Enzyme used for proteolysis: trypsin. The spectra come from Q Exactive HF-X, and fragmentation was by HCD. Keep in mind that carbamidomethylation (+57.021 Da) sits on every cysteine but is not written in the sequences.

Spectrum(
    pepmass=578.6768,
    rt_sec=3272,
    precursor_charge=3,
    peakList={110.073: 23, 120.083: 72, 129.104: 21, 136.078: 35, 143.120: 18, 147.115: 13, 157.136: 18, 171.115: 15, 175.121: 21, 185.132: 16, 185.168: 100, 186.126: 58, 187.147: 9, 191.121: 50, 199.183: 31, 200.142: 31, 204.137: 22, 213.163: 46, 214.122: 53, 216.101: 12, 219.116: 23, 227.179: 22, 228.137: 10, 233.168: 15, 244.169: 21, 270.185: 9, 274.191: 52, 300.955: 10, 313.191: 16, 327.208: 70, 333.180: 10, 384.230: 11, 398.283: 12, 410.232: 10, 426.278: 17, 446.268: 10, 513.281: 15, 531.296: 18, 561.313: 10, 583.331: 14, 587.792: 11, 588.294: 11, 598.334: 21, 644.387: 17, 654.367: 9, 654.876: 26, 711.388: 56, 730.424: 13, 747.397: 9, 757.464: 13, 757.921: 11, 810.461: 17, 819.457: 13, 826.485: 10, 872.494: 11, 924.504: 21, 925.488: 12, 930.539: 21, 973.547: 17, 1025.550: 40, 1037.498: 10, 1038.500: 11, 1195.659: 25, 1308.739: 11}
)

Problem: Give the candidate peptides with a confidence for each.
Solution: IVNVLGITNVGAHLEGK
Probability: 0.99

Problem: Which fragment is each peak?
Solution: 147.115 y1+ | 204.137 y2+ | 333.180 y3+ | 446.268 y4+ | 583.331 y5+ | 654.367 y6+ | 711.388 y7+ | 810.461 y8+ | 924.504 y9+ | 1025.550 y10+ | 513.281 y10++ | 1195.659 y12+ | 598.334 y12++ | 1308.739 y13+ | 654.876 y13++ | 213.163 b2+ | 327.208 b3+ | 426.278 b4+ | 129.104 y1-H2O+ | 186.126 y2-H2O+ | 561.313 y11-NH3++ | 185.168 a2+ | 398.283 a4+ | 228.137 int. VGA | 270.185 int. VLG | 313.191 int. VNV | 384.230 int. NVLG | 110.073 imm. H

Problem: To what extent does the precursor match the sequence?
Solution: Theoretical m/z = 578.6685, thus error = +14.4 ppm.